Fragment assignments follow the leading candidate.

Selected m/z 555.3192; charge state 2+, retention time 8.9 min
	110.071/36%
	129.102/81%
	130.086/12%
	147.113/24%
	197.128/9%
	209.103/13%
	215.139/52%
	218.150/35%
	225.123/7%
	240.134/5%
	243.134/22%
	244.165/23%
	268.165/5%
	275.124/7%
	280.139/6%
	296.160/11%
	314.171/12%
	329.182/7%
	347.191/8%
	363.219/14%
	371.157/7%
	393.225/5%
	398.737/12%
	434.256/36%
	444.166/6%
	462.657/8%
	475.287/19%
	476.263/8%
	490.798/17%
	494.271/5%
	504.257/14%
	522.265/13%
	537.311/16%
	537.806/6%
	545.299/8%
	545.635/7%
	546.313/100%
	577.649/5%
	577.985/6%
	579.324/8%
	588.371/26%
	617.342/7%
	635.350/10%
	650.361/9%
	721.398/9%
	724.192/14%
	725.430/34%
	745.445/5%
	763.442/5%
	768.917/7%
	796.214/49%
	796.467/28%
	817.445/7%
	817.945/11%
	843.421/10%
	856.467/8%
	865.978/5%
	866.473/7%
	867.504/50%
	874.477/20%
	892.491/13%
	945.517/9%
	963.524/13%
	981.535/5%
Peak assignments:
* 147.113 = y1 +K
* 218.150 = y2 +A
* 347.191 = y3 +E
* 475.287 = y4 +K
* 588.371 = y5 +L
* 725.430 = y6 +H
* 363.219 = y6 2+
* 796.467 = y7 +A
* 398.737 = y7 2+
* 867.504 = y8 +A
* 434.256 = y8 2+
* 490.798 = y9 2+ +L
* 243.134 = b2 +EL
* 314.171 = b3 +A
* 522.265 = b5 +AH
* 635.350 = b6 +L
* 763.442 = b7 +K
* 892.491 = b8 +E
* 963.524 = b9 +A
* 129.102 = y1-H2O
* 130.086 = y1-NH3
* 329.182 = y3-H2O
* 225.123 = b2-H2O
* 296.160 = b3-H2O
* 504.257 = b5-H2O
* 617.342 = b6-H2O
* 874.477 = b8-H2O
* 945.517 = b9-H2O
* 215.139 = a2
* 494.271 = a5
* 546.313 = prec-H2O 2+
* 209.103 = AH internal
* 280.139 = AAH internal
* 393.225 = LAAH internal
* 110.071 = immonium H
Best hit: ELAAHLKEAK
P(correct): 99%
Modifications: none; Chemical formula: C49H84N14O15; Bond coverage: 9 of 9; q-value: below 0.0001; Source protein: Alpha/beta hydrolase (Amuc_0194, B2UM89); Location: 70-79; Taxon: Akkermansia muciniphila; Order taken from the database: none

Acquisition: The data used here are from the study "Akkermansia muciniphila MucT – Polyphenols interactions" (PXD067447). The sample derives from Akkermansia muciniphila ATCC BAA-835. Sample details: strain: MucT (ATCC BAA-835); material: cells; medium: basal medium; treatment: vehicle control; time: 12 h. The peptides result from digestion with trypsin. The instrument in this experiment was Orbitrap Exploris 480; ions were fragmented by HCD.